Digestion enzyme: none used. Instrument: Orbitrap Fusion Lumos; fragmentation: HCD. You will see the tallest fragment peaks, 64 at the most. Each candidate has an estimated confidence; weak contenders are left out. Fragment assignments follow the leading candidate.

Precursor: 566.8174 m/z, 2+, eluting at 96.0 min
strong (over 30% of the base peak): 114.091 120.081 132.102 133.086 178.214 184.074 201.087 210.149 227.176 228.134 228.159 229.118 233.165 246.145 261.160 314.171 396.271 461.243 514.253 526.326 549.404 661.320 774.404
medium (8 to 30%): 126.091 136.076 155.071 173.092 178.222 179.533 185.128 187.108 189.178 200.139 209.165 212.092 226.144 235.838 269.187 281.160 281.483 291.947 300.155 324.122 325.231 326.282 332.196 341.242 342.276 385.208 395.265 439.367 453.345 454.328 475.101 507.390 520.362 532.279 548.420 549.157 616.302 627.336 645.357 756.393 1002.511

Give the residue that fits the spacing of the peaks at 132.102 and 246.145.
The step is 114.043; asparagine (N) has residue mass 114.043 and matches it.

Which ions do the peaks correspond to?
y1 +L 132.102, y2 +N 246.145, b2 +FL 261.160, b3 +A 332.196, b4 +E 461.243, b5 +A 532.279, b6 +E 661.320, b7 +L 774.404, y1-H2O 114.091, y2-H2O 228.134, y2-NH3 229.118, b7-H2O 756.393, a2 233.165, internal LAE 314.171, internal LAEA 385.208, F immonium 120.081

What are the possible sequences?
#1 FLAEAELLNL: 0.99

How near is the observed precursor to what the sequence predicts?
The expected m/z is 566.8161, making the error +2.4 ppm.

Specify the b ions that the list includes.
b2, b3, b4, b5, b6 and b7.